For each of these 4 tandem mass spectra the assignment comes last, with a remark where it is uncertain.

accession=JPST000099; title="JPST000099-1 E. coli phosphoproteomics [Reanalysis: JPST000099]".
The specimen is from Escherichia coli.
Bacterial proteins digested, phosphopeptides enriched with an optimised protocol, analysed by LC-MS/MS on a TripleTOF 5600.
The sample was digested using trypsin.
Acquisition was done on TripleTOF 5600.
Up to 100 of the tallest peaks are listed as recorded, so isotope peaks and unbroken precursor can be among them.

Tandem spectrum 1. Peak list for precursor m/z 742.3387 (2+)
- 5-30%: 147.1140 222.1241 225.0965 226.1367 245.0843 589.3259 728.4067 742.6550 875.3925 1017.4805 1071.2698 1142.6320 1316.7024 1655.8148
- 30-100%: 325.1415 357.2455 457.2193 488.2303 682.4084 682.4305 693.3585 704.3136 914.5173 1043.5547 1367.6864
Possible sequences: {"S[Phospho]SSVETMPDLPLK": 0.70, "SS[Phospho]SVETMPDLPLK": 0.15, "SSS[Phospho]VETMPDLPLK": 0.05}
The fragments leave the site open.
Identified fragments, assuming the first:
147.11  y1
357.25  y3
457.22  internal MPDL
682.41  y6
693.36  parent-H3PO4++
914.52  y8
1043.55  y9
1142.63  y10
1316.70  y12

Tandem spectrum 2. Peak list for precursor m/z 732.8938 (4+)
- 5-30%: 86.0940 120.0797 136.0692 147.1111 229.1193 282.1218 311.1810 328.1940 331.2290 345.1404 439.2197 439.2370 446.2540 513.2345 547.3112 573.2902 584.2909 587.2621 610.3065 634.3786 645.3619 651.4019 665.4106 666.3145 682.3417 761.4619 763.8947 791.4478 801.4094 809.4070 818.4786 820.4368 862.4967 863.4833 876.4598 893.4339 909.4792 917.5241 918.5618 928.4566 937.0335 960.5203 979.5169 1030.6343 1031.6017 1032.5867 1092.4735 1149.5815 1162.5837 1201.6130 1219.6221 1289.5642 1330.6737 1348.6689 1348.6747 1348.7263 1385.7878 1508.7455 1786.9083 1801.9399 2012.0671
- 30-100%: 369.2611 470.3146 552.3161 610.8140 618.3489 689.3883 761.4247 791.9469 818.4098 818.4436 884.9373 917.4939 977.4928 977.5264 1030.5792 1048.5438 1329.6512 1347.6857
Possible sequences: {"RLVTYQTDANGQPVNQILVEAATDIAK": 0.99}
Identified fragments:
86.09  imm(L/I)
147.11  y1
229.12  internal VE
331.23  y3
345.14  internal QTD
369.26  b3
446.25  y4
470.31  b4
547.31  y5
552.32  internal PVNQI
573.29  b10-NH3++
610.31  b11++
618.35  y6
689.39  y7
761.42  b6
763.89  b14-NH3++
791.45  y15++
791.95  y15++ isotope
801.41  y8-NH3
818.41  y8
884.94  b16-NH3++
893.43  b16++
917.49  y9
977.49  b8
1030.58  y10
1048.54  b9
1162.58  b10
1201.61  b11-H2O
1219.62  b11
1329.65  b12-H2O
1347.69  b12
1385.79  y13
2012.07  b18

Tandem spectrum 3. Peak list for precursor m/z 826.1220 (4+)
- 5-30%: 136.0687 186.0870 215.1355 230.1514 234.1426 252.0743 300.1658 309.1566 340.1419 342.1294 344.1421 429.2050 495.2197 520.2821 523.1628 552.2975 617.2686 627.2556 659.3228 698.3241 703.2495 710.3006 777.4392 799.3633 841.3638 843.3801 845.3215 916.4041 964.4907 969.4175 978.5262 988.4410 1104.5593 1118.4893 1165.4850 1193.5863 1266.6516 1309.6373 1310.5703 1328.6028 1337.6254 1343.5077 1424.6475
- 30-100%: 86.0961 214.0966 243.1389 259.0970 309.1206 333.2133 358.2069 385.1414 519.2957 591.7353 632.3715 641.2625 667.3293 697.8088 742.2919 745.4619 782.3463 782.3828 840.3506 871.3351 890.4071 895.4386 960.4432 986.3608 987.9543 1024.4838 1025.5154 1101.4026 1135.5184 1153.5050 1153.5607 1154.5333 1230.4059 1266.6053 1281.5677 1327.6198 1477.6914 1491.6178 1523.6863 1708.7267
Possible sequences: {"TKQPEDWLDDVPGDDIEDEDDEIIWVSK": 0.90}
Identified fragments:
86.10  imm(L/I)
230.15  b2
234.14  y2
333.21  y3
358.21  b3
519.30  y4
632.37  y5
745.46  y6
987.95  y17++
1104.56  y9
1310.57  b11-NH3
1327.62  b11
1424.65  b12
1477.69  y12

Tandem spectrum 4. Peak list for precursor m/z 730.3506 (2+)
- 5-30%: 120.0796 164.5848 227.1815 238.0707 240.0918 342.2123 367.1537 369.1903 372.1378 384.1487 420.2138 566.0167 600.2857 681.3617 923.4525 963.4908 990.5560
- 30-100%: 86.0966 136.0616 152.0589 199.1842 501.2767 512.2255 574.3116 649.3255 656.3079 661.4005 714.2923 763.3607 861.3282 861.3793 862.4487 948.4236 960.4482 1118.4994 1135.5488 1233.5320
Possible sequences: {"LIDGTVFDSS[Phospho]VAR": 0.65, "LIDGTVFDS[Phospho]SVAR": 0.30}
The fragments leave the site open.
Identified fragments, assuming the first:
86.10  imm(L/I)
120.08  imm(F)
199.18  a2
501.28  y5-H3PO4
512.23  y4
681.36  parent-H3PO4++
714.29  y6
763.36  y7-H3PO4
862.45  y8-H3PO4
963.49  y9-H3PO4
1118.50  y10
1135.55  y11-H3PO4
1233.53  y11